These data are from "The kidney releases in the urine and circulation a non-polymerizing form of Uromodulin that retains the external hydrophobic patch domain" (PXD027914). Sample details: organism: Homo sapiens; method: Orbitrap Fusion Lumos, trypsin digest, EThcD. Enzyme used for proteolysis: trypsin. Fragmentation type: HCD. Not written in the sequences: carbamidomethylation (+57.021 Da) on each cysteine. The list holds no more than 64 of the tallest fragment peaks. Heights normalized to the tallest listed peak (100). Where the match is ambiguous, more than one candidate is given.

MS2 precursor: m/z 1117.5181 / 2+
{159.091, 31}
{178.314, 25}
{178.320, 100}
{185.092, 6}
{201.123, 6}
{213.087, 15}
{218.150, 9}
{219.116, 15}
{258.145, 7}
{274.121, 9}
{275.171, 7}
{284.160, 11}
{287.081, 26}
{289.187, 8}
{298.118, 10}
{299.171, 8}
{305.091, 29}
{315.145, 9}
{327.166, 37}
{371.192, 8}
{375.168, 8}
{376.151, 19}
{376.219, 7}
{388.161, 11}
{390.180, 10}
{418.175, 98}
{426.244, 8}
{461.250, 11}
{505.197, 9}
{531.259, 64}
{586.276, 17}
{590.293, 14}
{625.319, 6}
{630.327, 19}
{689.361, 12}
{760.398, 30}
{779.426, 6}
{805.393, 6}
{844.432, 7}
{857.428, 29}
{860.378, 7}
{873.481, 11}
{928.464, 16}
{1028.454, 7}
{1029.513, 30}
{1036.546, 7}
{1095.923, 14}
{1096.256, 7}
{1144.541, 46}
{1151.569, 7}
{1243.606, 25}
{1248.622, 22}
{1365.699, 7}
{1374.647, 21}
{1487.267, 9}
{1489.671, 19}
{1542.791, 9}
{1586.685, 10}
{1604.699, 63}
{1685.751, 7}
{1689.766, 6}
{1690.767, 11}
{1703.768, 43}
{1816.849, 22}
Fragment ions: y2 = 218.150 | y3 = 289.187 | y4 = 426.244 | y5 = 586.276 | y8 = 857.428 | y9 = 928.464 | y10 = 1029.513 | y11 = 1144.541 | y12 = 1243.606 | y13 = 1374.647 | y14 = 1489.671 | y15 = 1604.699 | y16 = 1703.768 | y17 = 1816.849 | b2 = 305.091 | b3 = 418.175 | b4 = 531.259 | b5 = 630.327 | b7 = 860.378 | y2-NH3 = 201.123 | y15-H2O = 1586.685 | y16-H2O = 1685.751 | b2-H2O = 287.081 | a3 = 390.180 | int. CI = 274.121 | int. TLC = 375.168
Peptide call: [+43.0058]-TCILVDDMVDTAGTLCHAAK
Confidence in the match: 90%
Formula: C91H152N26O33S3; Calculated monoisotopic mass: 2233.0177 Da; Precursor error: +1.8 ppm; Share of listed intensity explained: 54%; Bond coverage: 15 of 19; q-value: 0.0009